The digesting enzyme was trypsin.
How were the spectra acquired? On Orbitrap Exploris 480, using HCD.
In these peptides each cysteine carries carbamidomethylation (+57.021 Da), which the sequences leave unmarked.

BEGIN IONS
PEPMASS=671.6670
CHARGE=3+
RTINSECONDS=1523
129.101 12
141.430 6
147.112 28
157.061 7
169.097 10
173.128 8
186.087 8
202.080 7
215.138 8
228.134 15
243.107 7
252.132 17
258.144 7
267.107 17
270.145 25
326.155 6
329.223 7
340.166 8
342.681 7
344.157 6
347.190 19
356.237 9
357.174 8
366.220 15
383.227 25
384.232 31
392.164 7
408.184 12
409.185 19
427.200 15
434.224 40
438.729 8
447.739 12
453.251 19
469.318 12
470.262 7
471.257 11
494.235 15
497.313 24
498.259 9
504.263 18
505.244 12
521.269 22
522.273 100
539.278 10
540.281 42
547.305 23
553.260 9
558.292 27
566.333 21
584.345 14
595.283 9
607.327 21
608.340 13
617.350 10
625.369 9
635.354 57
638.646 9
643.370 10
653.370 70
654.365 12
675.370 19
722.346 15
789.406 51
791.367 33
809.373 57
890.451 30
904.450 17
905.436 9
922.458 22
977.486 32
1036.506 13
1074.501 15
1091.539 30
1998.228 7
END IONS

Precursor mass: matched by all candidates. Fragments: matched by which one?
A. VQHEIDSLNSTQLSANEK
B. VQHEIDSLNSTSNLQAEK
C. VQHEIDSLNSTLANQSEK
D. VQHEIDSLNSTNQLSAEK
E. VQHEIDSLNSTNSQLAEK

D, VQHEIDSLNSTNQLSAEK. For the b and y ions, the match counts are 12 for A, 13 for B, 12 for C, 16 for D and 14 for E.

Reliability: secure, 99%
Marked peaks: 147.112 (y1); 347.190 (y3); 434.224 (y4); 547.305 (y5); 675.370 (y6); 789.406 (y7); 890.451 (y8); 977.486 (y9); 1091.539 (y10); 638.646 (y17(3+)); 228.134 (b2); 494.235 (b4); 607.327 (b5); 722.346 (b6); 809.373 (b7); 922.458 (b8); 1036.506 (b9); 129.101 (y1-H2O); 258.144 (y2-H2O); 1074.501 (y10-NH3); 791.367 (b7-H2O); 904.450 (b8-H2O); 905.436 (b8-NH3); 553.260 (b10-H2O(2+)); 344.157 (TNQ internal)